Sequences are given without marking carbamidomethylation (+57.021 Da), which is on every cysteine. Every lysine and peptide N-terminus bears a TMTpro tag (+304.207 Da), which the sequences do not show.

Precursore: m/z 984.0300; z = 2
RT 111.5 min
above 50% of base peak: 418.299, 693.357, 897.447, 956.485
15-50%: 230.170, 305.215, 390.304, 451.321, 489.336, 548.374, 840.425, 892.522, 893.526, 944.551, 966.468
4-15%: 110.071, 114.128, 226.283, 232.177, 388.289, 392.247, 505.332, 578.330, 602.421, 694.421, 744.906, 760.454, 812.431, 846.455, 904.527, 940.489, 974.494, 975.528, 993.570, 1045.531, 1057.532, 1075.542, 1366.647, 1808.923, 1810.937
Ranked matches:
* IALY[Phospho]ETPTGWK	99%
PTMs: phosphorylation on Y4
Chemical formula: C77[13C]14H142N15[15N]4O26P
Monoisotopic mass: 1966.0462 Da
Precursor mass error: -0.4 ppm
Share of listed intensity explained: 47%
Cleavages seen: 7 of 10
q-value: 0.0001
From protein: Phosphoglucomutase-1 (PGM1, P36871)
Organism: Homo sapiens
Stretches of unproven order: Y4-E5, P7-T8, G9-W10
Assigned peaks:
m/z 305.215: cleaved tag
m/z 390.304: a1
m/z 418.299: b1
m/z 451.321: y1
m/z 489.336: b2
m/z 602.421: b3
m/z 694.421: y3
m/z 892.522: y5
m/z 956.485: b5-H2O
m/z 974.494: b5
m/z 993.570: y6
m/z 1057.532: b6-H2O
m/z 1075.542: b6

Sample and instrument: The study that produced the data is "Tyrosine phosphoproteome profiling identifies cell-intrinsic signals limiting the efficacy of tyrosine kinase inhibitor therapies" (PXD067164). The sample comes from Homo sapiens. Conditions of this sample: material: cultured cancer cells; medium: RPMI-1640 with 10% FBS; extract: phosphotyrosine peptide immunoprecipitation then Fe-NTA enrichment. For digestion, trypsin was used. These are HCD spectra acquired on Orbitrap Exploris 480.